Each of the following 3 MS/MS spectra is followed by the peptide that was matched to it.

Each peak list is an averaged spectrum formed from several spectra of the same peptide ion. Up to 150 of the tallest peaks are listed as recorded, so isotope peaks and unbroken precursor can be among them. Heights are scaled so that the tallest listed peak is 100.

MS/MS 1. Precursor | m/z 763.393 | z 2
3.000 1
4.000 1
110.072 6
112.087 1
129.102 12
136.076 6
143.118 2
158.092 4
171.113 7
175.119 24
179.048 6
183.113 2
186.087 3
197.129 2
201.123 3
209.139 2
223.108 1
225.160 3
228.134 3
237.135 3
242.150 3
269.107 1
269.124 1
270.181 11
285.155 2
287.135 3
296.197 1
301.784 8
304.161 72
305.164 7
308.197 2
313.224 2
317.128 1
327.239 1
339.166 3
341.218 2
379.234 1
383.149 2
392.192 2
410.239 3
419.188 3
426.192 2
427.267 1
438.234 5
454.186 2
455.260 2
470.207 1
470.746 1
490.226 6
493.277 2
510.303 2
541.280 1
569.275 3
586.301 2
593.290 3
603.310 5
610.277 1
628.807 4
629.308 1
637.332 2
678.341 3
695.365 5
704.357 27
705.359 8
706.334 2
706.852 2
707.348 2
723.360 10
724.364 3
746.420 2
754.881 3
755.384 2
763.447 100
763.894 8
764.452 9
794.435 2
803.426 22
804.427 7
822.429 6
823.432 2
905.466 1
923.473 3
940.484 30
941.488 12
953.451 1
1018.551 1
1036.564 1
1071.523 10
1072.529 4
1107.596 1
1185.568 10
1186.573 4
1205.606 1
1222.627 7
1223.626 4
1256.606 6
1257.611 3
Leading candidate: LGVANMHVTLADER 99%
Fragment ions: y1 at 175.119, y2 at 304.161, y3 at 419.188, y4 at 490.226, y5 at 603.310, y6 at 704.357, y7 at 803.426, y8 at 940.484, y8++ at 470.746, y9 at 1071.523, y10 at 1185.568, y10++ at 593.290, y11 at 1256.606, y11++ at 628.807, y12++ at 678.341, y13++ at 706.852, b2 at 171.113, b3 at 270.181, b4 at 341.218, b5 at 455.260, b6 at 586.301, b7 at 723.360, b8 at 822.429, b9 at 923.473, b10 at 1036.564, b11 at 1107.596, b12 at 1222.627, y1-NH3 at 158.092, y2-NH3 at 287.135, b5-NH3 at 438.234, b6-NH3 at 569.275, b7-NH3 at 706.334, b9-H2O at 905.466, b10-H2O at 1018.551, b12-NH3 at 1205.606, a2 at 143.118, a4 at 313.224, a5 at 427.267, a7 at 695.365, a8 at 794.435, p-NH3++ at 754.881, int. VT-H2O at 183.113, int. AN at 186.087, int. VT at 201.123, int. HV-CO at 209.139, int. GVA at 228.134, int. HV at 237.135, int. MH at 269.107, int. VAN at 285.155, int. ANM at 317.128, int. NMH at 383.149, int. ANMH at 454.186, Imm-H at 110.072, Imm-R-NH3 at 112.087, y2 13C at 305.164, y11++ 13C at 629.308, y6 13C at 705.359, y13++ 13C at 707.348, b7 13C at 724.364, p-NH3++ 13C at 755.384, y7 13C at 804.427, b8 13C at 823.432, y8 13C at 941.488, y9 13C at 1072.529, y10 13C at 1186.573, b12 13C at 1223.626, y11 13C at 1257.611

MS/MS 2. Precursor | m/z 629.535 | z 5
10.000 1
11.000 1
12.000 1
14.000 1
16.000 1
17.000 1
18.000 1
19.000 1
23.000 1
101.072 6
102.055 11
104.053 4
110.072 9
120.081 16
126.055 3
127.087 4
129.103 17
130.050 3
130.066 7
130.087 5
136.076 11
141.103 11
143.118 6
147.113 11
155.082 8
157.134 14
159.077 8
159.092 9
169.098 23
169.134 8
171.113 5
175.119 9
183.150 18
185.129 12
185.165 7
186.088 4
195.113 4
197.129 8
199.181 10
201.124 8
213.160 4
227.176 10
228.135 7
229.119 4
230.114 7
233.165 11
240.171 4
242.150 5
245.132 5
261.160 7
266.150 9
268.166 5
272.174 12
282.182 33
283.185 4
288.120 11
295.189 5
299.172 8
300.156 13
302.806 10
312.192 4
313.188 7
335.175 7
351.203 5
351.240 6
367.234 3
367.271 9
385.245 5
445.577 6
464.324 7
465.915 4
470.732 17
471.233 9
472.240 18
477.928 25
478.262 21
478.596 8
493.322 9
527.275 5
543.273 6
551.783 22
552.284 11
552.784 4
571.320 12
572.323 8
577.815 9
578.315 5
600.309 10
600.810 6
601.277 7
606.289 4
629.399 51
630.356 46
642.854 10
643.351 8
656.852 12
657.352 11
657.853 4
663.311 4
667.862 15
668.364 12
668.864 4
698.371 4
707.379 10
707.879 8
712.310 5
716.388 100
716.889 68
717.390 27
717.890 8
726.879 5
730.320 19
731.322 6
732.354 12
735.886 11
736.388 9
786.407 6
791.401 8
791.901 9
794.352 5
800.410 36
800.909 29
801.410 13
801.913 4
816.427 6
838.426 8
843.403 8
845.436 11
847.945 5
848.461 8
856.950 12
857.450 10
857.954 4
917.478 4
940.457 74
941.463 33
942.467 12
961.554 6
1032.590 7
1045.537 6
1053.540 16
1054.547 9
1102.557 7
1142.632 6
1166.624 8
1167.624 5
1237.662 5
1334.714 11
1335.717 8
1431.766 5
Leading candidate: KKEGMELTQGPITGELPPALLPIEEHGMK 99%
Fragment ions: y1 at 147.113, y3 at 335.175, y5 at 601.277, y6 at 730.320, y7 at 843.403, y8 at 940.457, y8++ at 470.732, y9 at 1053.540, y9++ at 527.275, y10 at 1166.624, y11 at 1237.662, y12 at 1334.714, y12++ at 667.862, y12+++ at 445.577, y13 at 1431.766, y13++ at 716.388, y13+++ at 477.928, b2++ at 129.103, b7 at 816.427, b8 at 917.478, b9 at 1045.537, b10 at 1102.557, b10++ at 551.783, b11++ at 600.309, b12++ at 656.852, b13++ at 707.379, b14++ at 735.886, b15++ at 800.410, b16++ at 856.950, b24+++ at 848.461, y1-NH3 at 130.087, y6-H2O at 712.310, b2-NH3 at 240.171, b10-NH3++ at 543.273, b13-H2O++ at 698.371, b14-H2O++ at 726.879, b15-H2O++ at 791.401, b15-NH3++ at 791.901, b16-H2O++ at 847.945, int. GP-CO at 127.087, int. PA-CO at 141.103, int. GP at 155.082, int. AL-CO at 157.134, int. TG at 159.077, int. PA at 169.098, int. AL at 185.129, int. QG at 186.088, int. PP at 195.113, int. LL-CO at 199.181, int. LL at 227.176, int. TQ at 230.114, int. PPA at 266.150, int. GPI at 268.166, int. PAL at 282.182, int. TGE at 288.120, int. GEL at 300.156, int. PIT at 312.192, int. ELTQ at 472.240, int. PIEEH at 606.289, int. PIEEHG at 663.311, Imm-Q at 101.072, Imm-E at 102.055, Imm-M at 104.053, Imm-H at 110.072, int. PAL 13C at 283.185, y8++ 13C at 471.233, y13+++ 13C at 478.262, y13+++ 13C2 at 478.596, b10++ 13C at 552.284, b10++ 13C2 at 552.784, b11++ 13C at 600.810, b12++ 13C at 657.352, b12++ 13C2 at 657.853, y12++ 13C at 668.364, y12++ 13C2 at 668.864, b13++ 13C at 707.879, y13++ 13C at 716.889, y13++ 13C2 at 717.390, y13++ 13C3 at 717.890, y6 13C at 731.322, b14++ 13C at 736.388, b15++ 13C at 800.909, b15++ 13C2 at 801.410, b15++ 13C3 at 801.913, b16++ 13C at 857.450, b16++ 13C2 at 857.954, y8 13C at 941.463, y8 13C2 at 942.467, y9 13C at 1054.547, y10 13C at 1167.624, y12 13C at 1335.717

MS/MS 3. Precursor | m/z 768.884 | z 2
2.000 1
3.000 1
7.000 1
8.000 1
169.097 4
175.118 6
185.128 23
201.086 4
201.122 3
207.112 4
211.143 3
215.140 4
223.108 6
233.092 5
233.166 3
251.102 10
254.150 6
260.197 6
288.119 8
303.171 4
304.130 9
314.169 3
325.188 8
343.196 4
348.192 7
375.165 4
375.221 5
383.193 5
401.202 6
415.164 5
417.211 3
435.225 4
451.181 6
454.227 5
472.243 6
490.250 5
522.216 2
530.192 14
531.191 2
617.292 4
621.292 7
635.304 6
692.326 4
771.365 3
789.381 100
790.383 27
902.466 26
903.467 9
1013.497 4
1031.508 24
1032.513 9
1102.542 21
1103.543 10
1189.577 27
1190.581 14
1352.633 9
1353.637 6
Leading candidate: LAYSAELPAMDDLK 99%
Fragment ions: y2 at 260.197, y3 at 375.221, y4 at 490.250, y5 at 621.292, y6 at 692.326, y7 at 789.381, y8 at 902.466, y9 at 1031.508, y10 at 1102.542, y11 at 1189.577, y12 at 1352.633, b2 at 185.128, b3 at 348.192, b4 at 435.225, b6 at 635.304, y4-H2O at 472.243, y7-H2O at 771.365, y9-H2O at 1013.497, b4-H2O at 417.211, b6-H2O at 617.292, int. PA at 169.097, int. AE at 201.086, int. LP at 211.143, int. YS-CO at 223.108, int. YS-H2O at 233.092, int. YS at 251.102, int. SAE at 288.119, int. AEL at 314.169, int. SAEL at 401.202, int. PAMD at 415.164, int. YSAE at 451.181, int. PAMDD at 530.192, int. PAMDD 13C at 531.191, y7 13C at 790.383, y8 13C at 903.467, y9 13C at 1032.513, y10 13C at 1103.543, y11 13C at 1190.581, y12 13C at 1353.637

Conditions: Sample species: Escherichia coli. Fragmented by HCD.